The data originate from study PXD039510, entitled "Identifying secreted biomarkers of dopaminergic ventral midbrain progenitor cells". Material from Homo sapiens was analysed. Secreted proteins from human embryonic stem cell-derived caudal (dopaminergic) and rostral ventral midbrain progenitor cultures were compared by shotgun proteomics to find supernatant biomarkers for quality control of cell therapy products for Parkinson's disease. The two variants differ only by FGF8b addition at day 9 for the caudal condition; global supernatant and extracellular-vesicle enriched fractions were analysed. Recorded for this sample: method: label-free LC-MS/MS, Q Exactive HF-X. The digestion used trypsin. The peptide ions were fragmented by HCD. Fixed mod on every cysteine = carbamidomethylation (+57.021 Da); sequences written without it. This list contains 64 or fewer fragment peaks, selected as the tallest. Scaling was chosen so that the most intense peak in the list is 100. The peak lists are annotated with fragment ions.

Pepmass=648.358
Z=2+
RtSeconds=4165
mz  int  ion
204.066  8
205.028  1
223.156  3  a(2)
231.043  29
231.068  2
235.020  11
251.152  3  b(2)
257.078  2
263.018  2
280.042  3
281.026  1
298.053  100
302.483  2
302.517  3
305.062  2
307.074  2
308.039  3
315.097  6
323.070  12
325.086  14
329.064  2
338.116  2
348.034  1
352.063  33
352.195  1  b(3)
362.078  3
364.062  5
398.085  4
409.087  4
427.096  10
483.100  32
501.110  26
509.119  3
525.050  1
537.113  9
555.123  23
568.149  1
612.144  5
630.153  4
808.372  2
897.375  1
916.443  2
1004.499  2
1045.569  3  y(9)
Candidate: HLTLIDLSNNR [low, 60%]; else another sequence or form [low, 40%]
Precursor neutral mass: 1294.701 Da